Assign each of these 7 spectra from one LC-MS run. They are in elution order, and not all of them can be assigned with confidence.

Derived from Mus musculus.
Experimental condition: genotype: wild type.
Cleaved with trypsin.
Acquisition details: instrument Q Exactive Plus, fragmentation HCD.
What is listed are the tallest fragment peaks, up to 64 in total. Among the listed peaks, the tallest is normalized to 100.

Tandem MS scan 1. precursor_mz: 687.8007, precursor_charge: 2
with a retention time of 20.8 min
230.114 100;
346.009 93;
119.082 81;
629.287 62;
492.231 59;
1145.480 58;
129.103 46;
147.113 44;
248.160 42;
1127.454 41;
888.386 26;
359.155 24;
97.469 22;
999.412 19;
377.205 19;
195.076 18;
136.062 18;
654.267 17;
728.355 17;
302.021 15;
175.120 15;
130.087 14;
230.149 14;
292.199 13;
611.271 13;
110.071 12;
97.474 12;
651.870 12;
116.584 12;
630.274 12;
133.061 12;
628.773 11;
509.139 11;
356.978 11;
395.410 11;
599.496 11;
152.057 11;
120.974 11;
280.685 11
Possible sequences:
1. TQEQC(+57.02)VHN(+0.98)ETK (0.99)
Modifications: carbamidomethylation on C5 and deamidation on N8
Precursor error: -0.9 ppm
Matched intensity: 59%
Observed mass: 1373.587 Da
Residues whose order the peaks leave open: T1-Q2
Peak labels:
230.114 100 b2;
346.009 93 ?;
119.082 81 ?;
629.287 62 y5;
492.231 59 y4;
1145.480 58 y9;
129.103 46 y1-H2O;
147.113 44 y1;
248.160 42 y2;
1127.454 41 b9;
888.386 26 y7;
359.155 24 b3;
97.469 22 ?;
999.412 19 y8-NH3;
377.205 19 y3;
195.076 18 ?;
136.062 18 ?;
654.267 17 ?;
728.355 17 y6;
302.021 15 ?;
175.120 15 ?;
130.087 14 y1-NH3;
230.149 14 y2-H2O;
292.199 13 ?;
611.271 13 y5-H2O;
110.071 12 imm H;
97.474 12 ?;
651.870 12 ?;
116.584 12 ?;
630.274 12 ?;
133.061 12 ?;
628.773 11 y10-NH3(2+);
509.139 11 ?;
356.978 11 ?;
395.410 11 ?;
599.496 11 ?;
152.057 11 ?;
120.974 11 ?;
280.685 11 ?

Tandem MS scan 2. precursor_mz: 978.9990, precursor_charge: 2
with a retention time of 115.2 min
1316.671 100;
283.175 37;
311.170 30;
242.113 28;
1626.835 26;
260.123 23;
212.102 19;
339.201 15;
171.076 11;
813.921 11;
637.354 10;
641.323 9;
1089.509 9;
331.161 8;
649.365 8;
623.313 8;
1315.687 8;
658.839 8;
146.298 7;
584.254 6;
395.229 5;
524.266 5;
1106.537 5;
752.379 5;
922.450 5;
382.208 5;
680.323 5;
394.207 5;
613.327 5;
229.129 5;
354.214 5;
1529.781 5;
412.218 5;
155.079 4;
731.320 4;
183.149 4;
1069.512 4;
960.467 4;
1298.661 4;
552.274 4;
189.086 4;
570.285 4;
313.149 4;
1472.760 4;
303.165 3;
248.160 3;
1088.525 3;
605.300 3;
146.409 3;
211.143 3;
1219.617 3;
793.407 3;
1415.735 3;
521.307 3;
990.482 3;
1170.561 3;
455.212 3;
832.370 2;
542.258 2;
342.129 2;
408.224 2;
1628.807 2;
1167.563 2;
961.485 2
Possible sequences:
1. TSAAPGGVPLQPQ(+0.98)DLEFTK (0.85)
2. TSAAPGGVPLQ(+0.98)PQDLEFTK (0.10)
Positional isomers that this scan does not fully resolve.
Modifications: deamidation on Q13
Precursor error: -0.3 ppm
Matched intensity: 77%
Observed mass: 1955.983 Da
Residues whose order the peaks leave open: T1-S2, Q11-Q13, T18-K19
Peak labels (best match):
1316.671 100 y11;
283.175 37 ?;
311.170 30 int PGGV;
242.113 28 b3-H2O;
1626.835 26 y15;
260.123 23 b3;
212.102 19 int PGG;
339.201 15 int PLQ;
171.076 11 b2-H2O;
813.921 11 y15(2+);
637.354 10 y5;
641.323 9 b8;
1089.509 9 y9-NH3;
331.161 8 b4;
649.365 8 ?;
623.313 8 b8-H2O;
1315.687 8 ?;
658.839 8 y11(2+);
146.298 7 ?;
584.254 6 int PQ(+0.98)DLE;
395.229 5 y3;
524.266 5 y4;
1106.537 5 y9;
752.379 5 y6;
922.450 5 ?;
382.208 5 ?;
680.323 5 int PLQPQ(+0.98)D;
394.207 5 ?;
613.327 5 a8;
229.129 5 ?;
354.214 5 ?;
1529.781 5 y14;
412.218 5 ?;
155.079 4 ?;
731.320 4 int PQ(+0.98)DLEF;
183.149 4 int PL-CO;
1069.512 4 ?;
960.467 4 y8-H2O;
1298.661 4 y11-H2O;
552.274 4 ?;
189.086 4 b2;
570.285 4 ?;
313.149 4 b4-H2O;
1472.760 4 y13;
303.165 3 a4;
248.160 3 y2;
1088.525 3 y9-H2O;
605.300 3 ?;
146.409 3 ?;
211.143 3 int PL;
1219.617 3 y10;
793.407 3 ?;
1415.735 3 y12;
521.307 3 int PGGVPL;
990.482 3 ?;
1170.561 3 ?;
455.212 3 int PQ(+0.98)DL;
832.370 2 ?;
542.258 2 b7;
342.129 2 int PQ(+0.98)D;
408.224 2 int PGGVP;
1628.807 2 ?;
1167.563 2 ?;
961.485 2 ?

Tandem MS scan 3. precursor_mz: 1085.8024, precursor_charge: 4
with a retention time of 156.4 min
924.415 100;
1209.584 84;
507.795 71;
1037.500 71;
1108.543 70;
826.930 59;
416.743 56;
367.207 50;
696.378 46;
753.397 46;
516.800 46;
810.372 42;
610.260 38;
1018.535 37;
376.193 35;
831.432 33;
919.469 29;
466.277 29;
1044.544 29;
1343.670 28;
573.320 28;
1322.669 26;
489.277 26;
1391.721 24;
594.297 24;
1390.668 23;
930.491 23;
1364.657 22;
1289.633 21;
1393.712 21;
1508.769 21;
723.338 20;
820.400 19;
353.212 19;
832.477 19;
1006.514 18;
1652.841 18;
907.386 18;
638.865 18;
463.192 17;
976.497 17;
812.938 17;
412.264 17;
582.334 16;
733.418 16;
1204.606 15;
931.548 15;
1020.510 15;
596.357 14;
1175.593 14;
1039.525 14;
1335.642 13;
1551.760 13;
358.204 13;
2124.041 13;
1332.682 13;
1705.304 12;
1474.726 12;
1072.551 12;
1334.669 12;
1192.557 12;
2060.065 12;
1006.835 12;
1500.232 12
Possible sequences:
1. RAALPSHVVTMLDNFPTNLHPM(+15.99)SQLSAAITALNSESNFAR via the M+2 peak (0.95)
Modifications: oxidation on M22
Matched intensity: 68%
Observed mass: 4339.180 Da (M+2 peak)
Residues whose order the peaks leave open: R1-L4, P5-S6, M11-L12, P16-H20, P21-L25, S26-A27, S36-R40
Peak labels:
924.415 100 y8;
1209.584 84 y11;
507.795 71 b10-H2O(2+);
1037.500 71 y9;
1108.543 70 y10;
826.930 59 b15(2+);
416.743 56 b8(2+);
367.207 50 b7(2+);
696.378 46 b13(2+);
753.397 46 b14(2+);
516.800 46 b10(2+);
810.372 42 y7;
610.260 38 ?;
1018.535 37 ?;
376.193 35 y3-NH3;
831.432 33 ?;
919.469 29 ?;
466.277 29 b9(2+);
1044.544 29 ?;
1343.670 28 y25(2+);
573.320 28 b11-H2O(2+);
1322.669 26 y12;
489.277 26 ?;
1391.721 24 ?;
594.297 24 y5;
1390.668 23 ?;
930.491 23 ?;
1364.657 22 ?;
1289.633 21 ?;
1393.712 21 y13;
1508.769 21 b28(2+);
723.338 20 y6;
820.400 19 ?;
353.212 19 ?;
832.477 19 b8;
1006.514 18 ?;
1652.841 18 b15;
907.386 18 y8-NH3;
638.865 18 b12(2+);
463.192 17 ?;
976.497 17 ?;
812.938 17 ?;
412.264 17 b4;
582.334 16 ?;
733.418 16 b7;
1204.606 15 ?;
931.548 15 b9;
1020.510 15 ?;
596.357 14 b6;
1175.593 14 ?;
1039.525 14 ?;
1335.642 13 ?;
1551.760 13 y15;
358.204 13 b7-H2O(2+);
2124.041 13 y20;
1332.682 13 ?;
1705.304 12 ?;
1474.726 12 ?;
1072.551 12 ?;
1334.669 12 y25-H2O(2+);
1192.557 12 y11-NH3;
2060.065 12 b19-H2O;
1006.835 12 ?;
1500.232 12 b28-NH3(2+)

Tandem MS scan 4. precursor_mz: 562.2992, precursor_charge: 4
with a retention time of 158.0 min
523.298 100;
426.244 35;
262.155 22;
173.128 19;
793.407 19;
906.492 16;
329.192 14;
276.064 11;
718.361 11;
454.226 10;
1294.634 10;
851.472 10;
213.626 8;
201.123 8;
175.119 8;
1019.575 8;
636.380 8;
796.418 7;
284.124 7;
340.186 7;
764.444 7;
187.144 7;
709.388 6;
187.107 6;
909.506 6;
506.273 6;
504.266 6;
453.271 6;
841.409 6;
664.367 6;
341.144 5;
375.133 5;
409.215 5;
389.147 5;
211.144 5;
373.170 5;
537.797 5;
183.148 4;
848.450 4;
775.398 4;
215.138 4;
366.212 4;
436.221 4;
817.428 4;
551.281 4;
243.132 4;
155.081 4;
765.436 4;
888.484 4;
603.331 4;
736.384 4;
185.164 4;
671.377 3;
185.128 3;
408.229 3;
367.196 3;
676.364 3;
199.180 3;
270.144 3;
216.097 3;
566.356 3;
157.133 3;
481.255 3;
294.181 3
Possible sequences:
1. IGPGEPLELLC(+57.02)N(+0.98)VSGALPPPGR via the M+2 peak (0.90)
Modifications: carbamidomethylation on C11 and deamidation on N12
Matched intensity: 74%
Observed mass: 2245.168 Da (M+2 peak)
Residues whose order the peaks leave open: I1-E5, C11-N12, G15-A16, P20-G21
Peak labels:
523.298 100 y5;
426.244 35 y4;
262.155 22 y5(2+);
173.128 19 ?;
793.407 19 b8;
906.492 16 b9;
329.192 14 y3;
276.064 11 int C(+57.02)N(+0.98);
718.361 11 ?;
454.226 10 b5;
1294.634 10 b12;
851.472 10 y9;
213.626 8 y4(2+);
201.123 8 ?;
175.119 8 y1;
1019.575 8 b10;
636.380 8 y6;
796.418 7 ?;
284.124 7 int PGE;
340.186 7 int EPL;
764.444 7 y8;
187.144 7 ?;
709.388 6 ?;
187.107 6 int VS;
909.506 6 ?;
506.273 6 y5-NH3;
504.266 6 ?;
453.271 6 int PLEL;
841.409 6 ?;
664.367 6 b7;
341.144 5 int GPGE;
375.133 5 int C(+57.02)N(+0.98)V;
409.215 5 y4-NH3;
389.147 5 int LC(+57.02)N(+0.98);
211.144 5 int PL;
373.170 5 ?;
537.797 5 ?;
183.148 4 int PL-CO;
848.450 4 ?;
775.398 4 b8-H2O;
215.138 4 int LE-CO;
366.212 4 ?;
436.221 4 b5-H2O;
817.428 4 ?;
551.281 4 b6;
243.132 4 int LE;
155.081 4 int GP;
765.436 4 ?;
888.484 4 b9-H2O;
603.331 4 ?;
736.384 4 ?;
185.164 4 ?;
671.377 3 ?;
185.128 3 int AL;
408.229 3 ?;
367.196 3 ?;
676.364 3 ?;
199.180 3 ?;
270.144 3 ?;
216.097 3 int SGA;
566.356 3 int PLELL;
157.133 3 int AL-CO;
481.255 3 ?;
294.181 3 ?

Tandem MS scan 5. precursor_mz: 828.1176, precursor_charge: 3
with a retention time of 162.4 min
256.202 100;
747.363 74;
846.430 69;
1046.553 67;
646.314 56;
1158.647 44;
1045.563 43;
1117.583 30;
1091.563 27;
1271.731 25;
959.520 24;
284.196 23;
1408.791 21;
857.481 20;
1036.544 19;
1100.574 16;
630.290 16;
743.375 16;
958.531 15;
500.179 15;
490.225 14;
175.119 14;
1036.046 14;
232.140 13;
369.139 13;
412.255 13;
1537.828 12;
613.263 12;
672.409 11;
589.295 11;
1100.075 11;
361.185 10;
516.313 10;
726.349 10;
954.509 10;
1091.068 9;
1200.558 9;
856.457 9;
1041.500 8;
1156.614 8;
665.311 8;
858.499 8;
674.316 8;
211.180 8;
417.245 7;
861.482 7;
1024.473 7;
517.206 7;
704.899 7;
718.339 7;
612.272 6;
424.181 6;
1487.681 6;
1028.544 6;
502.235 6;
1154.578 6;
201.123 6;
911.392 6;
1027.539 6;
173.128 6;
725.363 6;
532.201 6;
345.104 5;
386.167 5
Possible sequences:
1. (+57.02)-LLQYADALEHLLSTGQGVVLER (0.75)
2. other (0.25)
Observed mass: 2481.331 Da
Peak labels:
256.202 100 a2;
747.363 74 ?;
846.430 69 ?;
1046.553 67 ?;
646.314 56 ?;
1158.647 44 y11;
1045.563 43 y10;
1117.583 30 ?;
1091.563 27 y20-NH3(2+);
1271.731 25 y12;
959.520 24 ?;
284.196 23 b2;
1408.791 21 y13;
857.481 20 y8;
1036.544 19 y19(2+)+i;
1100.574 16 y20(2+)+i;
630.290 16 ?;
743.375 16 b6-H2O;
958.531 15 y9;
500.179 15 ?;
490.225 14 ?;
175.119 14 y1;
1036.046 14 y19(2+);
232.140 13 ?;
369.139 13 ?;
412.255 13 b3;
1537.828 12 y14;
613.263 12 ?;
672.409 11 y6;
589.295 11 ?;
1100.075 11 y20(2+);
361.185 10 ?;
516.313 10 y4;
726.349 10 ?;
954.509 10 y18(2+);
1091.068 9 y20-H2O(2+);
1200.558 9 ?;
856.457 9 ?;
1041.500 8 ?;
1156.614 8 y21(2+);
665.311 8 ?;
858.499 8 ?;
674.316 8 ?;
211.180 8 ?;
417.245 7 y3;
861.482 7 y16(2+);
1024.473 7 ?;
517.206 7 ?;
704.899 7 y13(2+);
718.339 7 ?;
612.272 6 ?;
424.181 6 ?;
1487.681 6 ?;
1028.544 6 y10-NH3;
502.235 6 ?;
1154.578 6 ?;
201.123 6 int LS;
911.392 6 ?;
1027.539 6 ?;
173.128 6 int LS-CO;
725.363 6 ?;
532.201 6 ?;
345.104 5 ?;
386.167 5 ?

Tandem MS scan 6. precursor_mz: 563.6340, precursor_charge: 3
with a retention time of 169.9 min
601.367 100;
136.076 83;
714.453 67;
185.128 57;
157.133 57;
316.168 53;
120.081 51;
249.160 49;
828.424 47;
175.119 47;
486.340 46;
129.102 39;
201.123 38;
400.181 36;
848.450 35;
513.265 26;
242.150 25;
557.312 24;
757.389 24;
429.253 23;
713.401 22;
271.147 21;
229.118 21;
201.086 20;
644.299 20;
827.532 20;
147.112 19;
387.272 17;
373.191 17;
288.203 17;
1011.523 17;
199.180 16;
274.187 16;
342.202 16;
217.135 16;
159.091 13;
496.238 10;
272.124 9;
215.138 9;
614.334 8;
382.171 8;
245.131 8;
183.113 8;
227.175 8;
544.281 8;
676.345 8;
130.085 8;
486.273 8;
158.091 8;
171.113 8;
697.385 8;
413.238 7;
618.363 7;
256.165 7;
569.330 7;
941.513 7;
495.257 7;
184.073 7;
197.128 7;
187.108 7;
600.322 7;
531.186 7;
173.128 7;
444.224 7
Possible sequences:
1. SC(+57.02)Q(+0.98)TALAEILDVLVR (0.90)
Modifications: carbamidomethylation on C2 and deamidation on Q3
Precursor error: -0.8 ppm
Matched intensity: 25%
Observed mass: 1687.880 Da
Residues whose order the peaks leave open: S1-E8
Peak labels:
601.367 100 y5;
136.076 83 ?;
714.453 67 y6;
185.128 57 ?;
157.133 57 ?;
316.168 53 ?;
120.081 51 ?;
249.160 49 ?;
828.424 47 ?;
175.119 47 y1;
486.340 46 y4;
129.102 39 ?;
201.123 38 ?;
400.181 36 ?;
848.450 35 ?;
513.265 26 ?;
242.150 25 ?;
557.312 24 ?;
757.389 24 ?;
429.253 23 ?;
713.401 22 ?;
271.147 21 ?;
229.118 21 ?;
201.086 20 ?;
644.299 20 ?;
827.532 20 y7;
147.112 19 ?;
387.272 17 y3;
373.191 17 ?;
288.203 17 ?;
1011.523 17 ?;
199.180 16 ?;
274.187 16 y2;
342.202 16 int ILD;
217.135 16 ?;
159.091 13 ?;
496.238 10 ?;
272.124 9 ?;
215.138 9 ?;
614.334 8 ?;
382.171 8 ?;
245.131 8 ?;
183.113 8 ?;
227.175 8 ?;
544.281 8 ?;
676.345 8 ?;
130.085 8 ?;
486.273 8 ?;
158.091 8 y1-NH3;
171.113 8 ?;
697.385 8 ?;
413.238 7 ?;
618.363 7 ?;
256.165 7 int ALA;
569.330 7 ?;
941.513 7 ?;
495.257 7 ?;
184.073 7 ?;
197.128 7 ?;
187.108 7 ?;
600.322 7 ?;
531.186 7 b5-H2O;
173.128 7 ?;
444.224 7 ?

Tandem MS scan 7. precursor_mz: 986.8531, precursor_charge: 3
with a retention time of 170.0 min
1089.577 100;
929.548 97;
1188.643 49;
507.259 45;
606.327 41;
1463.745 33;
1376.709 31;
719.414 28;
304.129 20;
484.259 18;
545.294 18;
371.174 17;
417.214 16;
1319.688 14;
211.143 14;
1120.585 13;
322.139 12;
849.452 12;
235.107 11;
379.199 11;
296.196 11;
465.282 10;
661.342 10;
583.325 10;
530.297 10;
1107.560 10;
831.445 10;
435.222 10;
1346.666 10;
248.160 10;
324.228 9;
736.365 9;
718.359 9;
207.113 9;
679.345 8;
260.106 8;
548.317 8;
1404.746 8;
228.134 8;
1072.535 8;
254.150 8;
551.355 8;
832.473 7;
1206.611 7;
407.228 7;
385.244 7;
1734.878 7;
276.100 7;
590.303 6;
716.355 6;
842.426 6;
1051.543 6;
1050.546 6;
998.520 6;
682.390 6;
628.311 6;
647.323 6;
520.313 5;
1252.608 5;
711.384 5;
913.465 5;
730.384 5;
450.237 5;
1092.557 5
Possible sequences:
1. YASILMGISNGVGTLSGM(+15.99)VC(+57.02)PIIVGAMTK via the M+2 peak (0.90)
Modifications: oxidation on M18 and carbamidomethylation on C20
Matched intensity: 73%
Observed mass: 2957.537 Da (M+2 peak)
Residues whose order the peaks leave open: Y1-A2, L5-M6, S9-G11, G13-M18, P21-I22, T28-K29
Peak labels:
1089.577 100 y10;
929.548 97 y9;
1188.643 49 y11;
507.259 45 y5;
606.327 41 y6;
1463.745 33 ?;
1376.709 31 ?;
719.414 28 y7;
304.129 20 b3-H2O;
484.259 18 int C(+57.02)PII;
545.294 18 y10(2+);
371.174 17 int C(+57.02)PI;
417.214 16 b4-H2O;
1319.688 14 ?;
211.143 14 int PI;
1120.585 13 ?;
322.139 12 b3;
849.452 12 b8;
235.107 11 b2;
379.199 11 y3;
296.196 11 ?;
465.282 10 y9(2+);
661.342 10 b6-H2O;
583.325 10 ?;
530.297 10 b5-H2O;
1107.560 10 b11;
831.445 10 b8-H2O;
435.222 10 b4;
1346.666 10 b14-H2O;
248.160 10 y2;
324.228 9 int PII;
736.365 9 b7;
718.359 9 b7-H2O;
207.113 9 a2;
679.345 8 b6;
260.106 8 int VC(+57.02);
548.317 8 ?;
1404.746 8 ?;
228.134 8 int VGA;
1072.535 8 ?;
254.150 8 ?;
551.355 8 int PIIVGA;
832.473 7 ?;
1206.611 7 b12;
407.228 7 a4;
385.244 7 int ASIL;
1734.878 7 ?;
276.100 7 ?;
590.303 6 ?;
716.355 6 ?;
842.426 6 ?;
1051.543 6 ?;
1050.546 6 ?;
998.520 6 ?;
682.390 6 ?;
628.311 6 ?;
647.323 6 ?;
520.313 5 ?;
1252.608 5 ?;
711.384 5 ?;
913.465 5 ?;
730.384 5 ?;
450.237 5 y4;
1092.557 5 ?